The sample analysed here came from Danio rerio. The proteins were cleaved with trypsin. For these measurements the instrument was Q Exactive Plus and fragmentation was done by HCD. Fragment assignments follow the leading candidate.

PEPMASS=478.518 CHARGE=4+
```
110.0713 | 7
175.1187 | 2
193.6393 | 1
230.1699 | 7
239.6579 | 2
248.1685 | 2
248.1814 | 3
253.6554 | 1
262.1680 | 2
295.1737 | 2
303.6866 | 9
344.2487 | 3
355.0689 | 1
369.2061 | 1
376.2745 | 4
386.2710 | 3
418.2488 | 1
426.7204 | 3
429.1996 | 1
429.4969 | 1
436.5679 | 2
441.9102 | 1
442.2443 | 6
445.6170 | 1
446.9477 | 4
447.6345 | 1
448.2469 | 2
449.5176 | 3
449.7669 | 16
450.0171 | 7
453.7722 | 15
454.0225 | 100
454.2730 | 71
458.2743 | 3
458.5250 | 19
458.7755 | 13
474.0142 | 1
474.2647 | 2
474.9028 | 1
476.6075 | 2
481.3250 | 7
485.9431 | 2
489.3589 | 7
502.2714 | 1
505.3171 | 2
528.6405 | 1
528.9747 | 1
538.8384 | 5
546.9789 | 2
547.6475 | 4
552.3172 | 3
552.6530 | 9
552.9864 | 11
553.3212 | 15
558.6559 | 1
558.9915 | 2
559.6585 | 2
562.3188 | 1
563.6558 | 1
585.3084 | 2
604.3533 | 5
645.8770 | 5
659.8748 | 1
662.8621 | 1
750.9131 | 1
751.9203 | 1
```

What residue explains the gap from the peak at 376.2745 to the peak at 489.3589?
The difference is 113.0844, which corresponds to leucine or isoleucine (L/I), residue mass 113.0841.

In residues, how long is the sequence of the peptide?
9 residues.

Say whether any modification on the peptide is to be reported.
Yes, record a TMT 6/10/11-plex tag on the N-terminus, phosphorylation on T3, a TMT 6/10/11-plex tag on K6 and a TMT 6/10/11-plex tag on K9.

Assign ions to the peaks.
- 376.27: y1
- 489.36: y2
- 481.33: y4++
- 538.84: y5++
- 604.35: y6++
- 386.27: b1
- 193.64: b1++
- 262.17: b2++
- 474.90: b7+++
- 645.88: y7-H3PO4++
- 505.32: b2-H2O
- 253.66: b2-NH3++
- 303.69: b3-H3PO4++
- 369.21: b4-H3PO4++
- 426.72: b5-H3PO4++
- 662.86: b7-H3PO4++
- 454.02: prec-H3PO4++++
- 474.01: prec-H2O++++
- 474.26: prec-NH3++++
- 110.07: immonium H
- 230.17: intact tag
- 454.27: prec-H3PO4++++ isotope

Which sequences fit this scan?
[TMT6plex]-RHT[Phospho]MDK[TMT6plex]DLK[TMT6plex]
Match probability: 99%

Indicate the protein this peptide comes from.
non-specific serine/threonine protein kinase (wnk1b, A0A8M9PXY8), residues 42 to 50.